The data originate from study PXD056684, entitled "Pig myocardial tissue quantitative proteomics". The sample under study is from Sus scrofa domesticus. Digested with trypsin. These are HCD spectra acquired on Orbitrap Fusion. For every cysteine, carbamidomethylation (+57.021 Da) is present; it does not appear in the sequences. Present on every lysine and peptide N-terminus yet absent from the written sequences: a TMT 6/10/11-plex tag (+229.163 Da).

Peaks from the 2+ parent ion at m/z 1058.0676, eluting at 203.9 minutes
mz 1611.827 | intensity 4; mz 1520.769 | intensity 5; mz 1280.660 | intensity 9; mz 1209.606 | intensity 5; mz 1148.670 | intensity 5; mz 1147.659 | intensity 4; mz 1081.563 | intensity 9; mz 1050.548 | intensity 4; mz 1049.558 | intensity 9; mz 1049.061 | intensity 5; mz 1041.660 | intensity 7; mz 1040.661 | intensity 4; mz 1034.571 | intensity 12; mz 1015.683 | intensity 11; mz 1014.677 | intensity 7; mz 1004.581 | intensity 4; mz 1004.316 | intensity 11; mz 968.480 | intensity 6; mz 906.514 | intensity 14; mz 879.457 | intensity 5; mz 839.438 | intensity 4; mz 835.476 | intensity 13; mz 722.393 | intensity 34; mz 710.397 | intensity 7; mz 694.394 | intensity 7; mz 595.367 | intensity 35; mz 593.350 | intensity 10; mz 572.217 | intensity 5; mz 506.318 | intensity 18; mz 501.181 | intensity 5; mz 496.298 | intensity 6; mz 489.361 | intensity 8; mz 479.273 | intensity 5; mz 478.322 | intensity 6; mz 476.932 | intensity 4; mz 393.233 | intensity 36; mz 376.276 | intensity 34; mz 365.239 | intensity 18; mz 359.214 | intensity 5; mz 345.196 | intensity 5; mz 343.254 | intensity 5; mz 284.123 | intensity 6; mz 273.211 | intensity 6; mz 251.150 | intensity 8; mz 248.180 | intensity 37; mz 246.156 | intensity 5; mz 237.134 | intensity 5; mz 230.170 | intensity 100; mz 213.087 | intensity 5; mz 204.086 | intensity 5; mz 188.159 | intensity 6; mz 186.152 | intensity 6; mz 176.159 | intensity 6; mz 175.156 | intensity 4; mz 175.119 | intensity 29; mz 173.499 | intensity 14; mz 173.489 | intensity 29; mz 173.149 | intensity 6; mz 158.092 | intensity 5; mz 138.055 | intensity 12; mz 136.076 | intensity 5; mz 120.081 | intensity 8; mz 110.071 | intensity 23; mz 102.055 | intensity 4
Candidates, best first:
1. YLSELAQLEEDVHLAR (high, 99%)
Mods: only the fixed ones | Observed mass: 2114.121 Da | Order taken from the database: H13-L14
Peaks accounted for: 102.055 [imm(E)], 110.071 [imm(H)], 136.076 [imm(Y)], 158.092 [y1-NH3], 175.119 [y1], 230.170 [intact tag], 237.134 [int(VH)], 246.156 [y2], 251.150 [int(HL)], 365.239 [a1], 393.233 [b1], 478.322 [a2], 479.273 [y4-NH3], 496.298 [y4], 506.318 [b2], 593.350 [b3], 595.367 [y5], 694.394 [a4], 710.397 [y6], 722.393 [b4], 835.476 [b5], 839.438 [y7], 906.514 [b6], 968.480 [y8], 1034.571 [b7], 1049.061 [parent-H2O++], 1049.558 [parent-NH3++], 1081.563 [y9], 1147.659 [b8], 1148.670 [b8 13C], 1280.660 [y11], 1520.769 [b11]